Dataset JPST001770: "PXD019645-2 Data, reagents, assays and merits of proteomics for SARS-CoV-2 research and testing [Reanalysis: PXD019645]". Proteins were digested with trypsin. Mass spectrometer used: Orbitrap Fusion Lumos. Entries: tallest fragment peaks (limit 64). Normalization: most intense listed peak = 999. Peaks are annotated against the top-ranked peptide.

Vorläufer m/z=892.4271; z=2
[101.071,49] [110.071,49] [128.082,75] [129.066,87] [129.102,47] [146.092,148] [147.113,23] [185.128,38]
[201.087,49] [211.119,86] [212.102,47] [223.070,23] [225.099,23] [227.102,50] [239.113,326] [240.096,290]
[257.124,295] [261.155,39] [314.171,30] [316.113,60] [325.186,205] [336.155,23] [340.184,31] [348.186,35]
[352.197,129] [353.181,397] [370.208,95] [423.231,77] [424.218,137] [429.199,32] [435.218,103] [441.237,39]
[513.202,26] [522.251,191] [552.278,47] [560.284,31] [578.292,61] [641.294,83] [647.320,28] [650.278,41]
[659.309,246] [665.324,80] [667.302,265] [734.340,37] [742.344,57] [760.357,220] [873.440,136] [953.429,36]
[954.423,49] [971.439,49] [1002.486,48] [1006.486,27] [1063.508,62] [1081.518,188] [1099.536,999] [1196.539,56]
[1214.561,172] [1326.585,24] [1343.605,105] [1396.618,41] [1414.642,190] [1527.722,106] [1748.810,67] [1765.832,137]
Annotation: 101.07 [a1] | 110.07 [immonium H] | 129.10 [y1-18] | 147.11 [y1] | 185.13 [int(IA)] | 201.09 [int(AE)] | 225.10 [int(HS)] | 227.10 [int(PE)] | 239.11 [b2-18] | 240.10 [b2-17] | 257.12 [b2] | 261.16 [y2] | 314.17 [int(IAE)] | 316.11 [int(AED)] | 340.18 [int(PEL)] | 348.19 [y3] | 352.20 [b3-18] | 353.18 [b3-17] | 370.21 [b3] | 423.23 [b4-18] | 424.22 [b4-17] | 429.20 [int(IAED)] | 435.22 [y4] | 522.25 [y5] | 552.28 [b5-18] | 578.29 [int(PELTH)] | 641.29 [y6-18] | 659.31 [y6] | 665.32 [int(PELTHS)] | 667.30 [b6-18] | 742.34 [y7-18] | 760.36 [y7] | 873.44 [y8] | 1002.49 [y9] | 1006.49 [b9-18] | 1081.52 [y10-18] | 1099.54 [y10] | 1214.56 [y11] | 1326.59 [y12-17] | 1343.61 [y12] | 1414.64 [y13] | 1527.72 [y14]
Potential peptides:
1. QQIAEDPELTHSSSNK, 99%
PTMs: none
Mass error: +0.7 ppm
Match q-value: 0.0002